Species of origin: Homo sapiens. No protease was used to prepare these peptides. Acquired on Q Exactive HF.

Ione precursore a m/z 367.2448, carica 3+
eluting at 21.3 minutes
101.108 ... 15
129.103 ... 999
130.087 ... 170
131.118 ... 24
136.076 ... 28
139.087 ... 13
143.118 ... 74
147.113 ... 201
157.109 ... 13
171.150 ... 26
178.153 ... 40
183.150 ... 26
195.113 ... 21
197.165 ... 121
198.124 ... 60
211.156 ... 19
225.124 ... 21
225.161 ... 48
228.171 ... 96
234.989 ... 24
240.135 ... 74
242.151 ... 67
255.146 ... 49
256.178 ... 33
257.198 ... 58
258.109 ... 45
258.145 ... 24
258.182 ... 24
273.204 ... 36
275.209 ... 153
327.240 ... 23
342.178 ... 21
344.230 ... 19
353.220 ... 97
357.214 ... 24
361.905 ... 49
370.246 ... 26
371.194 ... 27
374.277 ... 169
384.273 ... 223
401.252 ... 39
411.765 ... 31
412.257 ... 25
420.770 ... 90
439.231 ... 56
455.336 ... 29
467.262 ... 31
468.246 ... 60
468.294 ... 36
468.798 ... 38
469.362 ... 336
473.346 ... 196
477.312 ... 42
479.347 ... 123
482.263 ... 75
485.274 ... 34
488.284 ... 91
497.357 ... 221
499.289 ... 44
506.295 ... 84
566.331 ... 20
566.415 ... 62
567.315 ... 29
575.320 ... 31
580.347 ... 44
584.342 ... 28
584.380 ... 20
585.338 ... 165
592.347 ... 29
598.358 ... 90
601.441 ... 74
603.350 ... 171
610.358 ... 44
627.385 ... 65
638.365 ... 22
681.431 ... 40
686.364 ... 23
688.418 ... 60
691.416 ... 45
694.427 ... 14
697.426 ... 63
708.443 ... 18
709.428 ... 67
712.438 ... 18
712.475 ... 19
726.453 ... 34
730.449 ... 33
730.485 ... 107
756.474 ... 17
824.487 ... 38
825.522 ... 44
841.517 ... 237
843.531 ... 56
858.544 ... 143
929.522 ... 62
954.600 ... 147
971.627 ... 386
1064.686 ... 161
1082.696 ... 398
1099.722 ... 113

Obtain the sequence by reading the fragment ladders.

The precursor, m/z 367.2448 with charge state 3+, has neutral mass 1098.713 Da.

Take water plus a proton (19.018) as the start and read the y series from the C-terminus:
y1 147.113: +128.095 = K
y2 275.209: +128.096 = K
y3 374.277: +99.068 = V
y4 473.346: +99.069 = V
y5 601.441: +128.095 = K
y6 730.485: +129.044 = E
y7 858.544: +128.059 = Q
y8 971.627: +113.083 = L/I
Intact peptide (MH+) less the final y ion: 128.09 = K

b series, N-terminal end first, starting from the mass of a proton (1.007):
b(n) 370.246: +369.239 = unidentified residues
b(n) 499.289: +129.043 = E
b(n) 627.385: +128.096 = K
b(n) 726.453: +99.068 = V
b(n) 825.522: +99.069 = V
Going from the last b ion to the whole peptide (MH+ minus water): 256.19 = a gap consistent with K + K

The matching sequence is KIQEKVVKK, which has a calculated mass of 1098.712 Da. The ladders do not distinguish L from I.

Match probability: 99%
Labelled peaks: a(1) at 101.108; y(1)-18 at 129.103; y(1)-17 at 130.087; y(1) at 147.113; b(2)-17 at 225.161; y(2)-18 at 257.198; y(2)-17 at 258.182; y(2) at 275.209; int(KVV) at 327.240; b(3)-17 at 353.220; int(EKV) at 357.214; b(3) at 370.246; int(IQE) at 371.194; y(3) at 374.277; y(7)-18^2 at 420.770; y(4)-18 at 455.336; b(8)-17^2 at 468.798; y(4) at 473.346; b(8)^2 at 477.312; b(4)-17 at 482.263; int(QEKV) at 485.274; b(4) at 499.289; y(5) at 601.441; b(5)-17 at 610.358; b(5) at 627.385; b(6)-18 at 708.443; b(6)-17 at 709.428; y(6)-18 at 712.475; b(6) at 726.453; y(6) at 730.485; b(7) at 825.522; y(7)-17 at 841.517; y(7) at 858.544; y(8)-17 at 954.600; y(8) at 971.627; parent at 1099.722
Looks chimeric with: RVKLPSGSKK, 3+, precursor 367.24. Ions: b(2) at 256.178; b(3) at 384.273; b(4) at 497.357; y(5) at 506.295; y(6) at 603.350